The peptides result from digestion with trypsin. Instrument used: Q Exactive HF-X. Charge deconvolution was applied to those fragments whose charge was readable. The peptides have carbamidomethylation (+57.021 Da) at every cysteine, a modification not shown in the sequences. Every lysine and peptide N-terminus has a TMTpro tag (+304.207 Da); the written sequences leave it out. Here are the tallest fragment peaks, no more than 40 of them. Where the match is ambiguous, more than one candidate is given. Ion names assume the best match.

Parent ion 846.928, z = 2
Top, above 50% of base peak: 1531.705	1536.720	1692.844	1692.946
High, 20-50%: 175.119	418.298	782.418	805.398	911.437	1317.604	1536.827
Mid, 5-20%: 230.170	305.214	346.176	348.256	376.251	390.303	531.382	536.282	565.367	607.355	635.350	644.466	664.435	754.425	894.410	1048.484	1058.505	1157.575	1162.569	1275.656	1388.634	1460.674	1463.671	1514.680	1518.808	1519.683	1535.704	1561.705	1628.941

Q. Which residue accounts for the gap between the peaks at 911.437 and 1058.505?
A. Observed difference: 147.068. Matching residue: phenylalanine (F). Residue mass: 147.068.

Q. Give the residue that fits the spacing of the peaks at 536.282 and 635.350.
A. Observed difference: 99.068. Matching residue: valine (V). Residue mass: 99.068.

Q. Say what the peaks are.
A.
  175.119 y1
  305.214 intact tag
  346.176 int PFT
  348.256 a1
  376.251 b1
  536.282 b2
  607.355 a3
  635.350 b3
  754.425 a4
  782.418 b4
  894.410 y7-NH3
  911.437 y7
  1058.505 y8
  1157.575 y9
  1317.604 y10
  1692.844 precursor

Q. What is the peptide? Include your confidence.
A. ACVFPFTYNNR 99%

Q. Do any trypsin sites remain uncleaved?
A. No site was missed.

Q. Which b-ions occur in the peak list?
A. b1, b2, b3 and b4.

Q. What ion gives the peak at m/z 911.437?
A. The ion observed at m/z 911.437 is y7. It represents the last 7 residues (PFTYNNR), charge 1+.

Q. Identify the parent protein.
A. Uncharacterized protein LOC103062755 (LOC103062755, A0A9F5JFA1), residues 234 to 244.